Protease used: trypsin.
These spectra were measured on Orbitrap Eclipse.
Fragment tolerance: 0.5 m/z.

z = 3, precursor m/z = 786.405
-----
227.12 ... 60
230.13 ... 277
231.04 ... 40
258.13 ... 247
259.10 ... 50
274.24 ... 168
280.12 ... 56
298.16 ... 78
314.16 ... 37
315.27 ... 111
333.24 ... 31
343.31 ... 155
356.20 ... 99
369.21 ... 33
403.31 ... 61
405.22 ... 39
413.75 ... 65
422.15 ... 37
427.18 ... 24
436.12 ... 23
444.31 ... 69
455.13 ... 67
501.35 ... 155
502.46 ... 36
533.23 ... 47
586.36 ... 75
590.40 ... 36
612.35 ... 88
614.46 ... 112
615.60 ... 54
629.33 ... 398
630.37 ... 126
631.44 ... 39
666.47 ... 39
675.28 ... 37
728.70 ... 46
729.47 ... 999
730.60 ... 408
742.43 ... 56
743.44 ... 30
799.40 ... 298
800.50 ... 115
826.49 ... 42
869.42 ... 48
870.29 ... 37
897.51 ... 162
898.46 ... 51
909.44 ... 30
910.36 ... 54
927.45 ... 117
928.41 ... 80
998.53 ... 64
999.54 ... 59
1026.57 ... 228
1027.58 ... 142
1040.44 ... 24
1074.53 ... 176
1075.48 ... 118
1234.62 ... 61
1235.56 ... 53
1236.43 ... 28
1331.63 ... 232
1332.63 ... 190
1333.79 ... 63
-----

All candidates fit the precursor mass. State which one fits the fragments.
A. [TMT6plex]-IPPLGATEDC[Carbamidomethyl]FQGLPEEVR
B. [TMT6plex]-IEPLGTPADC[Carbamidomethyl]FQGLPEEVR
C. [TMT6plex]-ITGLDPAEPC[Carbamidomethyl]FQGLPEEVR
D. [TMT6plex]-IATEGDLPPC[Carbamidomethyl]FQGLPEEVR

C, peptide [TMT6plex]-ITGLDPAEPC[Carbamidomethyl]FQGLPEEVR. The number of matched b and y ions is 11 for A, 11 for B, 19 for C and 13 for D.

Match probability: 0.99
Peak identities:
  274.24 y2
  315.27 a1 or y5^2+
  343.31 b1
  403.31 y3
  444.31 b2
  501.35 b3
  502.46 b3 isotope
  612.35 y5-17
  614.46 b4
  615.60 b4 isotope
  629.33 y5
  630.37 y5 isotope
  666.47 y11^2+
  729.47 b5
  730.60 b5 isotope
  742.43 y6
  743.44 y6 isotope
  799.40 y7
  800.50 y7 isotope
  826.49 b6
  897.51 b7
  898.46 b7 isotope
  909.44 y8-18
  927.45 y8
  928.41 y8 isotope
  998.53 a8
  1026.57 b8
  1027.58 b8 isotope
  1074.53 y9
  1075.48 y9 isotope
  1234.62 y10
  1235.56 y10 isotope
  1331.63 y11
  1332.63 y11 isotope